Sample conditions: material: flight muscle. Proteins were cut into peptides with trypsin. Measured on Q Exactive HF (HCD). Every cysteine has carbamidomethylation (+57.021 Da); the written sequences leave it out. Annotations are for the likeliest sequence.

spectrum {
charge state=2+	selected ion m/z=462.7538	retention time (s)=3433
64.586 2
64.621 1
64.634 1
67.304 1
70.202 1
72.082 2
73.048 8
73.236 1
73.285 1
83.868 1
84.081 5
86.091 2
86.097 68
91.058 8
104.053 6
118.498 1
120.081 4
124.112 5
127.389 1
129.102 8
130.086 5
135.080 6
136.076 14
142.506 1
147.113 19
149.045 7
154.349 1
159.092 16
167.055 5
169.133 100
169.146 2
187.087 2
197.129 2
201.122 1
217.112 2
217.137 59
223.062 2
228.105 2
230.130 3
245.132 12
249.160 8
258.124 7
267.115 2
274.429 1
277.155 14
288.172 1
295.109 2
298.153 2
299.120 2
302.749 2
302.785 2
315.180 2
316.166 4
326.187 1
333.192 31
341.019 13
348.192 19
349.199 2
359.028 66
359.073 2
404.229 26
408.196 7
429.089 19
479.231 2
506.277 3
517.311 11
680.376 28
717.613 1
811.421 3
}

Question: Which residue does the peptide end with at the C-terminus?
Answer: Lysine, i.e. K.

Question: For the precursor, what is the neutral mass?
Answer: Result 923.493 Da; calc: (m/z − 1.00728) × 2.

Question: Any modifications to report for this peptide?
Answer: Negative.

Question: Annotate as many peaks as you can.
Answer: imm. L/I (86.097); a2 (217.137); y2 (333.192); y5 (680.376); y3 (404.229); int. YLA (348.192); y1 (147.113); imm. W (159.092); int. YL (277.155); imm. Y (136.076); b2 (245.132); y4 (517.311); y1-H2O (129.102); int. YL-CO (249.160); b3 (408.196); int. AW (258.124); imm. M (104.053); y1-NH3 (130.086); imm. K-NH3 (84.081); y2-NH3 (316.166); y6 (811.421); int. AW-CO (230.130); int. MY (295.109); int. MY-CO (267.115); y2-H2O (315.180); int. MYLA (479.231)

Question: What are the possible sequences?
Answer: LMYLAWK 0.99

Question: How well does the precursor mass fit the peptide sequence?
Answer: Taking 462.7542 as the calculated m/z, the error equals -0.9 ppm.